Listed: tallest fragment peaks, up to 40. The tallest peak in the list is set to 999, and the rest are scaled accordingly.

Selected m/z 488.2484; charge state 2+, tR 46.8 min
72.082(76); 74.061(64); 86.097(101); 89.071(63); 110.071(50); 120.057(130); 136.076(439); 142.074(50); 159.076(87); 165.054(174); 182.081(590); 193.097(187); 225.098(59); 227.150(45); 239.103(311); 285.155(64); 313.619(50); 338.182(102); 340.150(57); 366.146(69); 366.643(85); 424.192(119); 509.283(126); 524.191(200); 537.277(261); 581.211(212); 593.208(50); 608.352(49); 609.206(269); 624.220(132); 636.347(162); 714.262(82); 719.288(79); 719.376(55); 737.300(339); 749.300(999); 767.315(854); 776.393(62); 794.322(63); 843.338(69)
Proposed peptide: AQSHLVTGY (confidence 0.99)
PTMs: none
Theoretical neutral mass: 974.4821 Da
Intensity explained: 37%
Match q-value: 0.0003
Protein: E3 ubiquitin-protein ligase TTC3 (TTC3, P53804)
Protein's organism: Homo sapiens
Neutral mass: 974.482 Da
Residues the ladder does not order: A1-Q2, S3-H4
Peak assignments: immonium V (72.082), immonium T (74.061), immonium L/I (86.097), immonium H (110.071), immonium Y (136.076), y1 (182.081), y2 (239.103), internal SHL (338.182), y3 (340.150), b4 (424.192), a5 (509.283), b5 (537.277), a6 (608.352), b6 (636.347), b7-18 (719.376), y7 (776.393)

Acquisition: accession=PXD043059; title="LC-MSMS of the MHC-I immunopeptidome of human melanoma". Sample origin: Homo sapiens. Sample details: extract: MHC class I immunoprecipitated peptides. Measurement was carried out with no protease digestion. These spectra were measured on orbitrap.